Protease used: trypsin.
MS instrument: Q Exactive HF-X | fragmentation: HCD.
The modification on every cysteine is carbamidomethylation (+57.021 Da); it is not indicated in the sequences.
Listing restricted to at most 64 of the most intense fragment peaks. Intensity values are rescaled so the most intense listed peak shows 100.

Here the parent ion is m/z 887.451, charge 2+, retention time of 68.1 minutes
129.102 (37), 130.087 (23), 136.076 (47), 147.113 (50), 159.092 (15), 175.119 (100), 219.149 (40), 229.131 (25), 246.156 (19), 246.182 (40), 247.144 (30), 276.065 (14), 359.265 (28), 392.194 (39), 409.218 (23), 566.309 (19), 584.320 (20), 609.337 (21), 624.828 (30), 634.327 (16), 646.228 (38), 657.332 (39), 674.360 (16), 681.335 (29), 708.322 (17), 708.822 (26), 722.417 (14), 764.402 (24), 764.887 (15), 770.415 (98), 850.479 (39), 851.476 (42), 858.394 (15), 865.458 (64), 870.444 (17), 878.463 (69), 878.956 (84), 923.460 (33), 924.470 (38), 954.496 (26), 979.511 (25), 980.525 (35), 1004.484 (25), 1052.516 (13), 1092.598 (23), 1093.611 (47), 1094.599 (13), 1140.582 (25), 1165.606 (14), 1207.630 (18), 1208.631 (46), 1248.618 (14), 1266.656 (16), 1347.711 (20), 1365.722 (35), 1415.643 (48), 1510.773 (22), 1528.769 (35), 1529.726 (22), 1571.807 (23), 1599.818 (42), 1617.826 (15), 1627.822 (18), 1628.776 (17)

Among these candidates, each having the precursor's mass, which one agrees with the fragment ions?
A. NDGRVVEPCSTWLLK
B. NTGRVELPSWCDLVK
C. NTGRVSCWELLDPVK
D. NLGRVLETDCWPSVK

Which one? B, NTGRVELPSWCDLVK.

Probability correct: 99%
Labelled peaks: y1 at 147.113; y2 at 246.182; y3 at 359.265; y5 at 634.327; y8 at 1004.484; b6 at 657.332; b7 at 770.415; b9 at 954.496; b10 at 1140.582; b12 at 1415.643; b12++ at 708.322; y1-H2O at 129.102; y1-NH3 at 130.087; internal-PSWCD at 646.228; Imm-W at 159.092; b12++ iso1 at 708.822
Probably co-isolated: VFYRDIEQLTVYAR, charge 2, m/z 886.97; its peaks: y1 at 175.119; y2 at 246.156; b2 at 247.144; y3 at 409.218; b4 at 566.309; y5 at 609.337; b5 at 681.335; y6 at 722.417; y7 at 850.479; b7 at 923.460; y10 at 1207.630